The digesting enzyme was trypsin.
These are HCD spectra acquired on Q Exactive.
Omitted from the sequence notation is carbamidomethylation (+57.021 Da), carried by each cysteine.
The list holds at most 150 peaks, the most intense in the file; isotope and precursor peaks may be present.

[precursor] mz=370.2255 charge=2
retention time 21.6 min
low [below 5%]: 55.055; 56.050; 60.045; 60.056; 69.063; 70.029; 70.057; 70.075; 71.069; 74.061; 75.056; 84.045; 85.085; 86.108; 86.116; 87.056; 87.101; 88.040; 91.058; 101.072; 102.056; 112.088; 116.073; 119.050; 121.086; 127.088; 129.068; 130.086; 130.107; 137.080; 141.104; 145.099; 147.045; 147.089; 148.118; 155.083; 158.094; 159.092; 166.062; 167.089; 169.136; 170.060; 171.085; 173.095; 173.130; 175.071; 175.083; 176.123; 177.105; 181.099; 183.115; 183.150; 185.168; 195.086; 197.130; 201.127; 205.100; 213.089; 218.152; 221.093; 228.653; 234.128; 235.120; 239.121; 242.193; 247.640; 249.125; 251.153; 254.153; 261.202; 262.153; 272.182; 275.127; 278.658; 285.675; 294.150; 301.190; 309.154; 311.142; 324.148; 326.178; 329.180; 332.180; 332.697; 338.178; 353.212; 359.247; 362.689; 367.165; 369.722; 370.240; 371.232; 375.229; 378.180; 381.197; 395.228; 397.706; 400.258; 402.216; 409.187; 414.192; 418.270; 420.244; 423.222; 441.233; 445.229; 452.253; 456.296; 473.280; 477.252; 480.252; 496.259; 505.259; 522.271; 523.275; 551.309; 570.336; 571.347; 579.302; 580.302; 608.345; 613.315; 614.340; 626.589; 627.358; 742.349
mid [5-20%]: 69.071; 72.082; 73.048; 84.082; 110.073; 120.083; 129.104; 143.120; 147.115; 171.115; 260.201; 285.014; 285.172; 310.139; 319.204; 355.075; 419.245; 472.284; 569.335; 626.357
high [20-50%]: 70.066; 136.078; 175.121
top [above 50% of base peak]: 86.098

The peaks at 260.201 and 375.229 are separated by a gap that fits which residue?
Delta = 115.028; match: aspartate (D) (residue mass 115.027).

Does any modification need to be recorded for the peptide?
Modifications to report: none.

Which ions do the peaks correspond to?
{"70.066": "P immonium", "71.069": "P immonium isotope", "84.082": "K-17 immonium", "85.085": "K-17 immonium isotope", "86.098": "L/I immonium", "88.040": "D immonium", "127.088": "int GP-28", "129.104": "y(1)-18", "130.086": "y(1)-17", "130.107": "y(1)-18 isotope", "143.120": "a(2)", "147.115": "y(1)", "148.118": "y(1) isotope", "155.083": "int GP", "171.115": "b(2)", "213.089": "int PD", "260.201": "y(2)", "261.202": "y(2) isotope", "285.172": "y(5)^2", "285.675": "y(5)^2 isotope", "326.178": "int PDI", "367.165": "int GPPD", "375.229": "y(3)", "472.284": "y(4)", "480.252": "b(5)", "569.335": "y(5)", "570.336": "y(5) isotope", "608.345": "y(6)-18", "626.357": "y(6)", "627.358": "y(6) isotope"}

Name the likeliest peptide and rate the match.
IGPPDIK
Match confidence: highly likely

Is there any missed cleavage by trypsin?
No missed cleavages.

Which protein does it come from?
Mitochondrial inner membrane m-AAA protease component AFG3L2 (AFG3L2, Q9Y4W6), residues 475 to 481.